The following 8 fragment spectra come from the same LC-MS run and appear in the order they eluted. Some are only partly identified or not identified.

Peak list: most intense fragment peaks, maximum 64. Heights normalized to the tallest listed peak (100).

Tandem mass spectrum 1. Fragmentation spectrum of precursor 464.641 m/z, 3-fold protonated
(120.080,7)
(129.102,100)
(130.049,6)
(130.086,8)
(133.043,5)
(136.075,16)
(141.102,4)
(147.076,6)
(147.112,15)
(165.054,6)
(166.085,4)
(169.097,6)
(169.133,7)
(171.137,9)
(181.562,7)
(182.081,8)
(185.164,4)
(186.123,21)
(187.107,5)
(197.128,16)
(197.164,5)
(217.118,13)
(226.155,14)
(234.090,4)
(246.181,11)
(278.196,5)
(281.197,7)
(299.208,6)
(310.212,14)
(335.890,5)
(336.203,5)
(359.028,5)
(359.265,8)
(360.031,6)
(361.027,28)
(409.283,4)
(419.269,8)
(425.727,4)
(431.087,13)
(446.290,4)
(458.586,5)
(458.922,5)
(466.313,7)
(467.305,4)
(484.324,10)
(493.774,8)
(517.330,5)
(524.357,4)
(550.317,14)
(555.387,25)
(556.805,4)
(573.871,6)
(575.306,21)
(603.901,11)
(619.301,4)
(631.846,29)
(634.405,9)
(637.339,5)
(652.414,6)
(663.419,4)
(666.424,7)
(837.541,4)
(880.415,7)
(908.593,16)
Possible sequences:
1) GKGKLPKQPVIVK	99%
Mods: none | Bond coverage: 6 of 12 | Measured neutral mass: 1390.901 Da
Identified fragments:
(120.080,7) none
(129.102,100) y1-H2O
(130.049,6) none
(130.086,8) y1-NH3
(133.043,5) none
(136.075,16) none
(141.102,4) none
(147.076,6) none
(147.112,15) y1
(165.054,6) none
(166.085,4) none
(169.097,6) b2-NH3
(169.133,7) none
(171.137,9) none
(181.562,7) none
(182.081,8) none
(185.164,4) none
(186.123,21) b2
(187.107,5) none
(197.128,16) none
(197.164,5) none
(217.118,13) none
(226.155,14) none
(234.090,4) none
(246.181,11) y2
(278.196,5) y5^2
(281.197,7) none
(299.208,6) int. GKL
(310.212,14) int. PVI
(335.890,5) none
(336.203,5) none
(359.028,5) none
(359.265,8) y3
(360.031,6) none
(361.027,28) none
(409.283,4) int. PVIV
(419.269,8) b8^2
(425.727,4) none
(431.087,13) none
(446.290,4) y8-NH3^2
(458.586,5) none
(458.922,5) none
(466.313,7) b5-H2O
(467.305,4) none
(484.324,10) b5
(493.774,8) none
(517.330,5) b10^2
(524.357,4) none
(550.317,14) none
(555.387,25) y5
(556.805,4) none
(573.871,6) b11^2
(575.306,21) none
(603.901,11) y11^2
(619.301,4) none
(631.846,29) none
(634.405,9) none
(637.339,5) none
(652.414,6) none
(663.419,4) int. PKQPVI
(666.424,7) y6-NH3
(837.541,4) none
(880.415,7) none
(908.593,16) y8

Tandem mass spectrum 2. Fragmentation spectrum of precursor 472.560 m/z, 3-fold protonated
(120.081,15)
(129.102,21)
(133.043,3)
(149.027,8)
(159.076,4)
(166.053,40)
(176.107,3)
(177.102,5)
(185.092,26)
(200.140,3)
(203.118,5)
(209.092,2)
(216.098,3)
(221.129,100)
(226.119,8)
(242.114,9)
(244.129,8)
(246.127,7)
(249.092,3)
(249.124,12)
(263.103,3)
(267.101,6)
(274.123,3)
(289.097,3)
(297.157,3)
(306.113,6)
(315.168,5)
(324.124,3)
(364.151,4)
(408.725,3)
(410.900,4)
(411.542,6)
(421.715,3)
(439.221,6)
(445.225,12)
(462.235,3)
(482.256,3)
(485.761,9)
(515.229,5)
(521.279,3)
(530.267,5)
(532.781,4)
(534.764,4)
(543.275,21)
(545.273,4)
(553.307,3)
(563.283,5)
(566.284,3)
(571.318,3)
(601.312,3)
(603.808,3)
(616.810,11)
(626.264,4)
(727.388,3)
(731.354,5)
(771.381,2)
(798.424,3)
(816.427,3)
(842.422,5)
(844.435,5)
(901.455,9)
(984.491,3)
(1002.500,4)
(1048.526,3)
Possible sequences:
1) TFDKAKQC(cam)IGTM(ox)	99%
Mods: carbamidomethylation on C8 and oxidation on M12 | Bond coverage: 6 of 11 | Measured neutral mass: 1414.658 Da
Identified fragments:
(120.081,15) immonium F
(129.102,21) none
(133.043,3) immonium C(cam)
(149.027,8) none
(159.076,4) int. GT
(166.053,40) y1
(176.107,3) none
(177.102,5) none
(185.092,26) none
(200.140,3) int. KA
(203.118,5) none
(209.092,2) none
(216.098,3) none
(221.129,100) a2
(226.119,8) none
(242.114,9) none
(244.129,8) int. DK
(246.127,7) int. C(cam)I-CO
(249.092,3) y2-H2O
(249.124,12) b2
(263.103,3) int. FD
(267.101,6) y2
(274.123,3) int. C(cam)I
(289.097,3) int. QC(cam)
(297.157,3) none
(306.113,6) y3-H2O
(315.168,5) int. DKA
(324.124,3) y3
(364.151,4) b3
(408.725,3) none
(410.900,4) none
(411.542,6) none
(421.715,3) none
(439.221,6) none
(445.225,12) none
(462.235,3) int. FDKA
(482.256,3) none
(485.761,9) none
(515.229,5) none
(521.279,3) none
(530.267,5) none
(532.781,4) none
(534.764,4) none
(543.275,21) none
(545.273,4) b5-H2O
(553.307,3) none
(563.283,5) b5
(566.284,3) b10-H2O^2
(571.318,3) none
(601.312,3) none
(603.808,3) none
(616.810,11) b11-H2O^2
(626.264,4) none
(727.388,3) none
(731.354,5) none
(771.381,2) none
(798.424,3) none
(816.427,3) none
(842.422,5) none
(844.435,5) none
(901.455,9) none
(984.491,3) none
(1002.500,4) none
(1048.526,3) none

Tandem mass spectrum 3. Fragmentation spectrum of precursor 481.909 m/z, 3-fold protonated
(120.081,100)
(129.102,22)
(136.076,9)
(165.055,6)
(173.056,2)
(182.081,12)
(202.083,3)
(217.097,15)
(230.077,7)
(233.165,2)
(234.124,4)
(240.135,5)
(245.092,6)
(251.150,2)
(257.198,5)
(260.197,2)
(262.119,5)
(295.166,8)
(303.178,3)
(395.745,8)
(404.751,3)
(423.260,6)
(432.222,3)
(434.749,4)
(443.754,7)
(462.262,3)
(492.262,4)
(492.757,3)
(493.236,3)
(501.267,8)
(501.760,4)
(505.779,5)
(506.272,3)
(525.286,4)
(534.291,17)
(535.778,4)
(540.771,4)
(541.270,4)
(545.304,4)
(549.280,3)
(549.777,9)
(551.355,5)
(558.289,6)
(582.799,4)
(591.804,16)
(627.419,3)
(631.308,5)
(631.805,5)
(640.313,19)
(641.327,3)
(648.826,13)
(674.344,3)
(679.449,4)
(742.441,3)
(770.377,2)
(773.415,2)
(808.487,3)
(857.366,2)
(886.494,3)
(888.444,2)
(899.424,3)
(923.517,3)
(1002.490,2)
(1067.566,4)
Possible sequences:
1) FNDGSDEKKKLY	99%
Mods: none | Bond coverage: 11 of 11 | Measured neutral mass: 1442.705 Da
Identified fragments:
(120.081,100) immonium F
(129.102,22) none
(136.076,9) immonium Y
(165.055,6) none
(173.056,2) int. DG
(182.081,12) y1
(202.083,3) int. ND-CO
(217.097,15) none
(230.077,7) int. ND
(233.165,2) none
(234.124,4) a2
(240.135,5) none
(245.092,6) b2-NH3
(251.150,2) none
(257.198,5) int. KK
(260.197,2) none
(262.119,5) b2
(295.166,8) y2
(303.178,3) none
(395.745,8) y6-H2O^2
(404.751,3) y6^2
(423.260,6) y3
(432.222,3) none
(434.749,4) none
(443.754,7) none
(462.262,3) y7^2
(492.262,4) none
(492.757,3) none
(493.236,3) none
(501.267,8) int. DEKK
(501.760,4) none
(505.779,5) y8^2
(506.272,3) none
(525.286,4) y9-H2O^2
(534.291,17) y9^2
(535.778,4) none
(540.771,4) none
(541.270,4) none
(545.304,4) none
(549.280,3) none
(549.777,9) none
(551.355,5) y4
(558.289,6) none
(582.799,4) y10-H2O^2
(591.804,16) y10^2
(627.419,3) none
(631.308,5) none
(631.805,5) none
(640.313,19) y11-NH3^2
(641.327,3) none
(648.826,13) y11^2
(674.344,3) none
(679.449,4) y5
(742.441,3) none
(770.377,2) none
(773.415,2) none
(808.487,3) y6
(857.366,2) none
(886.494,3) none
(888.444,2) none
(899.424,3) none
(923.517,3) y7
(1002.490,2) none
(1067.566,4) y9

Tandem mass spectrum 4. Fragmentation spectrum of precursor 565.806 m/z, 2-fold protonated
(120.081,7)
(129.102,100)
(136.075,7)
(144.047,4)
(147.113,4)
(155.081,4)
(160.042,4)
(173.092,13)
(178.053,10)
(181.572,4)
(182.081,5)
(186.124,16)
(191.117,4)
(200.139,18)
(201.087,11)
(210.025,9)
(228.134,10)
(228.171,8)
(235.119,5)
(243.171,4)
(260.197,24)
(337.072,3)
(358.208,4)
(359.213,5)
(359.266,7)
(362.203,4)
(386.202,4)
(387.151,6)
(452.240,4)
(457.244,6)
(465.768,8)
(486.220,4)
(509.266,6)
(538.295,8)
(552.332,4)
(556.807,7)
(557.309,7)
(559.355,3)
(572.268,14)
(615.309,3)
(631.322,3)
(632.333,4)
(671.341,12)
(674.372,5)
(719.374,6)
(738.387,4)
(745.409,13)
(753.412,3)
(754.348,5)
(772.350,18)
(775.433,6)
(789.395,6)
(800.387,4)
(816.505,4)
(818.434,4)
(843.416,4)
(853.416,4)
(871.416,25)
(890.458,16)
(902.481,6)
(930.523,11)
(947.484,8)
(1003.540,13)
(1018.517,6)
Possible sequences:
1) AEGKADAEVKL	99%
Mods: none | Bond coverage: 6 of 10 | Measured neutral mass: 1129.597 Da
Identified fragments:
(120.081,7) none
(129.102,100) none
(136.075,7) none
(144.047,4) none
(147.113,4) none
(155.081,4) none
(160.042,4) none
(173.092,13) a2
(178.053,10) none
(181.572,4) none
(182.081,5) none
(186.124,16) none
(191.117,4) none
(200.139,18) none
(201.087,11) b2
(210.025,9) none
(228.134,10) none
(228.171,8) none
(235.119,5) none
(243.171,4) y2-NH3
(260.197,24) y2
(337.072,3) none
(358.208,4) a4
(359.213,5) none
(359.266,7) y3
(362.203,4) none
(386.202,4) b4
(387.151,6) int. ADAE
(452.240,4) none
(457.244,6) b5
(465.768,8) y9^2
(486.220,4) none
(509.266,6) none
(538.295,8) none
(552.332,4) none
(556.807,7) parent-H2O^2
(557.309,7) parent-H2O^2+i
(559.355,3) none
(572.268,14) b6
(615.309,3) none
(631.322,3) none
(632.333,4) none
(671.341,12) none
(674.372,5) y6
(719.374,6) none
(738.387,4) none
(745.409,13) y7
(753.412,3) none
(754.348,5) none
(772.350,18) b8
(775.433,6) none
(789.395,6) none
(800.387,4) none
(816.505,4) none
(818.434,4) none
(843.416,4) a9
(853.416,4) b9-H2O
(871.416,25) b9
(890.458,16) none
(902.481,6) none
(930.523,11) y9
(947.484,8) none
(1003.540,13) none
(1018.517,6) none

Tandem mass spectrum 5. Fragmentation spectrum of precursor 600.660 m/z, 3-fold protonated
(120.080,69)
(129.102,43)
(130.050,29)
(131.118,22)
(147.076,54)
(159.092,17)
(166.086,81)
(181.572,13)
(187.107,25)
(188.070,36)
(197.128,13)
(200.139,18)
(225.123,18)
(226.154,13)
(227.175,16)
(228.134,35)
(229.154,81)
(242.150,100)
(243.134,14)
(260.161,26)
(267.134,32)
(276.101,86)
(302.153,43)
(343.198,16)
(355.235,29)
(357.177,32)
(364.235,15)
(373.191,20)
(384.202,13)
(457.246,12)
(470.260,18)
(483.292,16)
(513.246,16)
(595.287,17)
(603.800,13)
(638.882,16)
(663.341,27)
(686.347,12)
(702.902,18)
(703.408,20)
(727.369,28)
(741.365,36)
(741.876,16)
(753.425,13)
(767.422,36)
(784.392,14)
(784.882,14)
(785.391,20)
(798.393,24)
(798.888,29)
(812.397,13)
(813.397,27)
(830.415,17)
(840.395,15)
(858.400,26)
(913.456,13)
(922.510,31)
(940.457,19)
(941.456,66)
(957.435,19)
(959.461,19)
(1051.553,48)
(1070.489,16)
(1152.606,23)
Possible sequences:
1) LQLQPKPRSGAVEETF	90%
Mods: none | Bond coverage: 6 of 15 | Measured neutral mass: 1798.958 Da
Identified fragments:
(120.080,69) immonium F
(129.102,43) none
(130.050,29) none
(131.118,22) none
(147.076,54) none
(159.092,17) none
(166.086,81) y1
(181.572,13) none
(187.107,25) none
(188.070,36) none
(197.128,13) none
(200.139,18) none
(225.123,18) b2-NH3
(226.154,13) none
(227.175,16) none
(228.134,35) int. GAV
(229.154,81) none
(242.150,100) b2
(243.134,14) none
(260.161,26) none
(267.134,32) y2
(276.101,86) none
(302.153,43) none
(343.198,16) none
(355.235,29) b3
(357.177,32) int. GAVE
(364.235,15) none
(373.191,20) none
(384.202,13) none
(457.246,12) none
(470.260,18) none
(483.292,16) b4
(513.246,16) none
(595.287,17) none
(603.800,13) none
(638.882,16) none
(663.341,27) none
(686.347,12) none
(702.902,18) b13^2
(703.408,20) b13^2+i
(727.369,28) none
(741.365,36) none
(741.876,16) none
(753.425,13) none
(767.422,36) b14^2
(784.392,14) none
(784.882,14) none
(785.391,20) none
(798.393,24) none
(798.888,29) none
(812.397,13) none
(813.397,27) none
(830.415,17) none
(840.395,15) none
(858.400,26) none
(913.456,13) none
(922.510,31) none
(940.457,19) none
(941.456,66) none
(957.435,19) none
(959.461,19) none
(1051.553,48) none
(1070.489,16) none
(1152.606,23) none

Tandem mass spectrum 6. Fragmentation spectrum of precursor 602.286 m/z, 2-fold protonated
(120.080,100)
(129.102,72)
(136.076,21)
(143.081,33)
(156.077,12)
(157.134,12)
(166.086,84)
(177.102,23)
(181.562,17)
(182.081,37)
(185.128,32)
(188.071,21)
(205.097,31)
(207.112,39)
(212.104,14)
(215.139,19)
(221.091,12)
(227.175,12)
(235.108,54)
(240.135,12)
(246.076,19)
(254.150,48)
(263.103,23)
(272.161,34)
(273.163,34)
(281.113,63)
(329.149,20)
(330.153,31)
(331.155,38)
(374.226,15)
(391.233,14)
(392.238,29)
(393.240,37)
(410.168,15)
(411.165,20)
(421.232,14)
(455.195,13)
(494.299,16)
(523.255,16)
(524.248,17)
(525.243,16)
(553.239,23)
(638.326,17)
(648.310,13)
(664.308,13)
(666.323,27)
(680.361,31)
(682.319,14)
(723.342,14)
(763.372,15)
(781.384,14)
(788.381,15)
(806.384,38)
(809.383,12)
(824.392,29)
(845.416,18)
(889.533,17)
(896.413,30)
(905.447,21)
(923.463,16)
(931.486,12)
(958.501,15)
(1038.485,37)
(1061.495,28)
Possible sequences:
1) AASEGHLGTVDF	99%
Mods: none | Bond coverage: 9 of 11 | Measured neutral mass: 1202.557 Da
Identified fragments:
(120.080,100) immonium F
(129.102,72) none
(136.076,21) none
(143.081,33) b2
(156.077,12) none
(157.134,12) none
(166.086,84) y1
(177.102,23) none
(181.562,17) none
(182.081,37) none
(185.128,32) none
(188.071,21) none
(205.097,31) none
(207.112,39) none
(212.104,14) b3-H2O
(215.139,19) none
(221.091,12) none
(227.175,12) none
(235.108,54) none
(240.135,12) none
(246.076,19) none
(254.150,48) int. LGT-H2O
(263.103,23) y2-H2O
(272.161,34) int. LGT
(273.163,34) none
(281.113,63) y2
(329.149,20) none
(330.153,31) none
(331.155,38) none
(374.226,15) none
(391.233,14) none
(392.238,29) none
(393.240,37) none
(410.168,15) none
(411.165,20) int. SEGH
(421.232,14) none
(455.195,13) none
(494.299,16) none
(523.255,16) none
(524.248,17) none
(525.243,16) a6
(553.239,23) b6
(638.326,17) a7
(648.310,13) b7-H2O
(664.308,13) none
(666.323,27) b7
(680.361,31) none
(682.319,14) none
(723.342,14) b8
(763.372,15) none
(781.384,14) none
(788.381,15) y7
(806.384,38) b9-H2O
(809.383,12) none
(824.392,29) b9
(845.416,18) y8
(889.533,17) none
(896.413,30) none
(905.447,21) b10-H2O
(923.463,16) b10
(931.486,12) none
(958.501,15) none
(1038.485,37) b11
(1061.495,28) y10

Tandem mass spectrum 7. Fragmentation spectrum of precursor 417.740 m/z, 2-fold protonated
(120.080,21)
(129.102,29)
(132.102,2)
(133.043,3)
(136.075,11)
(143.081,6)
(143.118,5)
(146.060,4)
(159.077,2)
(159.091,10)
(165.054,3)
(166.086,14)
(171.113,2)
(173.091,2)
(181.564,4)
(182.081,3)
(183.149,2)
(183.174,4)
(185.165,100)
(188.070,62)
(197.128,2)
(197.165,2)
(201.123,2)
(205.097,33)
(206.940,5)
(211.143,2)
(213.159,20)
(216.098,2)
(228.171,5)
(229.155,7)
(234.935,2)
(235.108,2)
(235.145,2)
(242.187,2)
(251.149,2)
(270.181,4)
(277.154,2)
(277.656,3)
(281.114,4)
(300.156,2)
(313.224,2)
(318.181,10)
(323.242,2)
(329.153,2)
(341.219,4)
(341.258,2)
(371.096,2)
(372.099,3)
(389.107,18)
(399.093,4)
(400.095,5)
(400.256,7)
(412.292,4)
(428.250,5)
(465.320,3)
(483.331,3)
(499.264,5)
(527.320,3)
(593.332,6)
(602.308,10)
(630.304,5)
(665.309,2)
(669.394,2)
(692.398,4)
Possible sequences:
1) AAVKLADF	80%
2) something unlisted	20%
Measured neutral mass: 833.465 Da
Identified fragments:
(120.080,21) immonium F
(129.102,29) none
(132.102,2) none
(133.043,3) none
(136.075,11) none
(143.081,6) b2
(143.118,5) none
(146.060,4) none
(159.077,2) none
(159.091,10) none
(165.054,3) none
(166.086,14) y1
(171.113,2) none
(173.091,2) none
(181.564,4) none
(182.081,3) none
(183.149,2) none
(183.174,4) none
(185.165,100) none
(188.070,62) none
(197.128,2) none
(197.165,2) none
(201.123,2) none
(205.097,33) none
(206.940,5) none
(211.143,2) none
(213.159,20) none
(216.098,2) none
(228.171,5) none
(229.155,7) none
(234.935,2) none
(235.108,2) none
(235.145,2) none
(242.187,2) none
(251.149,2) none
(270.181,4) none
(277.154,2) none
(277.656,3) none
(281.114,4) y2
(300.156,2) none
(313.224,2) none
(318.181,10) none
(323.242,2) none
(329.153,2) none
(341.219,4) none
(341.258,2) none
(371.096,2) none
(372.099,3) none
(389.107,18) none
(399.093,4) none
(400.095,5) none
(400.256,7) none
(412.292,4) none
(428.250,5) none
(465.320,3) b5-H2O
(483.331,3) b5
(499.264,5) none
(527.320,3) none
(593.332,6) y5
(602.308,10) none
(630.304,5) none
(665.309,2) none
(669.394,2) b7
(692.398,4) y6

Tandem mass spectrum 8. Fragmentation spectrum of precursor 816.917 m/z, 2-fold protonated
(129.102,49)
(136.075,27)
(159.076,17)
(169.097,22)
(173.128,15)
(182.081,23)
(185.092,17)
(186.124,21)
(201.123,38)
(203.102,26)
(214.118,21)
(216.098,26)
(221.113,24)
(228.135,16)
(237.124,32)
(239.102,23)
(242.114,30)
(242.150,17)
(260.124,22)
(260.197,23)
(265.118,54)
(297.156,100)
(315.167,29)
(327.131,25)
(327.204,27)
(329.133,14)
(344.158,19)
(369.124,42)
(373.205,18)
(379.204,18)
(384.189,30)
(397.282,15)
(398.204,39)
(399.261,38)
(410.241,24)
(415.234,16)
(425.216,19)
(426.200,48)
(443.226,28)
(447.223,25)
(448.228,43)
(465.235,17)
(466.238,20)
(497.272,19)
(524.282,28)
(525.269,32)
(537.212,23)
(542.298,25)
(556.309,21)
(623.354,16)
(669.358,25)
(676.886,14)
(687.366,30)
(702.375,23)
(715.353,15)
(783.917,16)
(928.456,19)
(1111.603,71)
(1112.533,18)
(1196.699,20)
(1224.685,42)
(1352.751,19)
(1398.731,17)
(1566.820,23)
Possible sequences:
1) QSAGVVVSMSPAQLGTT	90%
Mods: none | Bond coverage: 6 of 16 | Measured neutral mass: 1631.819 Da
Identified fragments:
(129.102,49) none
(136.075,27) none
(159.076,17) none
(169.097,22) none
(173.128,15) none
(182.081,23) none
(185.092,17) none
(186.124,21) none
(201.123,38) none
(203.102,26) y2-H2O
(214.118,21) none
(216.098,26) b2
(221.113,24) y2
(228.135,16) int. AGV
(237.124,32) none
(239.102,23) none
(242.114,30) none
(242.150,17) none
(260.124,22) y3-H2O
(260.197,23) none
(265.118,54) none
(297.156,100) int. PAQ
(315.167,29) int. SAGV
(327.131,25) b4-NH3
(327.204,27) int. AGVV
(329.133,14) none
(344.158,19) b4
(369.124,42) none
(373.205,18) y4-H2O
(379.204,18) none
(384.189,30) int. SPAQ
(397.282,15) none
(398.204,39) none
(399.261,38) none
(410.241,24) int. PAQL
(415.234,16) a5
(425.216,19) b5-H2O
(426.200,48) b5-NH3
(443.226,28) b5
(447.223,25) none
(448.228,43) none
(465.235,17) none
(466.238,20) none
(497.272,19) none
(524.282,28) b6-H2O
(525.269,32) b6-NH3
(537.212,23) none
(542.298,25) b6
(556.309,21) none
(623.354,16) b7-H2O
(669.358,25) y7-H2O
(676.886,14) none
(687.366,30) y7
(702.375,23) none
(715.353,15) none
(783.917,16) none
(928.456,19) b10-H2O
(1111.603,71) none
(1112.533,18) none
(1196.699,20) none
(1224.685,42) none
(1352.751,19) none
(1398.731,17) none
(1566.820,23) none

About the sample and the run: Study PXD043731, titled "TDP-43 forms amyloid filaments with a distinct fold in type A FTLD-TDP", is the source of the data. The sample under study is from Homo sapiens. Cleavage enzyme: chymotrypsin. Measured on Orbitrap Eclipse (HCD).